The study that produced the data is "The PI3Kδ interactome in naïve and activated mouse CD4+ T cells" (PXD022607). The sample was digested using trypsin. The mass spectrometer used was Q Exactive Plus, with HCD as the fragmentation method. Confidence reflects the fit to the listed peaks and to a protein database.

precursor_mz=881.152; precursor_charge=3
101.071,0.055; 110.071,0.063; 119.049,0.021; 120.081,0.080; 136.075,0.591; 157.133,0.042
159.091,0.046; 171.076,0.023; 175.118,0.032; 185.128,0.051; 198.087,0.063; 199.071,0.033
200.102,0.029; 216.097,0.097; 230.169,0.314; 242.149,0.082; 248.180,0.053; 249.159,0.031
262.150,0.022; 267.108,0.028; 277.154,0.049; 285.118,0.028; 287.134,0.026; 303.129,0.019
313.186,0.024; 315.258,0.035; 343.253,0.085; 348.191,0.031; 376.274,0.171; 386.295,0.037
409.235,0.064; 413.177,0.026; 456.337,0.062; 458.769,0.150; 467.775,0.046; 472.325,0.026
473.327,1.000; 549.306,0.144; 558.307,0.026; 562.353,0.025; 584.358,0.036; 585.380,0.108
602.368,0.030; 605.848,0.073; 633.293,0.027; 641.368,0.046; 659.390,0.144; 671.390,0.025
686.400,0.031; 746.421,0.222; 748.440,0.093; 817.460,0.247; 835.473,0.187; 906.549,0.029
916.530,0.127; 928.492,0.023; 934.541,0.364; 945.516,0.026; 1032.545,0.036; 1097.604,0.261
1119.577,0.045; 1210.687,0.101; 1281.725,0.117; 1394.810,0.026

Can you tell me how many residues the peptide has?
The peptide has 20 residues.

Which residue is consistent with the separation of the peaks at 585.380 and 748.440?
Subtraction gives 163.060, which matches the residue mass of tyrosine (Y) (163.063).

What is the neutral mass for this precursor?
It is 2640.434 Da, since (m/z − 1.00728) × 3 gives that value.

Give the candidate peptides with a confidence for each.
[TMT6plex]-IIEYSVYLAIQSSQASGEPK[TMT6plex]
Confidence: confident
Other possibilities: none found

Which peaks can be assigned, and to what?
101.071 Q immonium, 136.075 Y immonium, 157.133 internal LA-28, 185.128 internal LA, 198.087 internal QS-18, 200.102 internal QA, 216.097 internal QS, 230.169 whole tag, 242.149 internal IQ, 249.159 internal YL-28, 277.154 internal YL, 285.118 internal QSS-18, 287.134 internal SQA, 303.129 internal QSS, 313.186 internal AIQ, 315.258 a1, 343.253 b1, 348.191 internal YLA, 376.274 y1, 409.235 y6^2+, 456.337 b2, 473.327 y2, 584.358 y3-18, 585.380 b3, 602.368 y3, 659.390 y4, 746.421 y5, 748.440 b4, 817.460 y6, 835.473 b5, 906.549 a6, 916.530 b6-18, 928.492 y7-17, 934.541 b6, 945.516 y7, 1032.545 y8, 1097.604 b7, 1119.577 y9, 1210.687 b8, 1281.725 b9, 1394.810 b10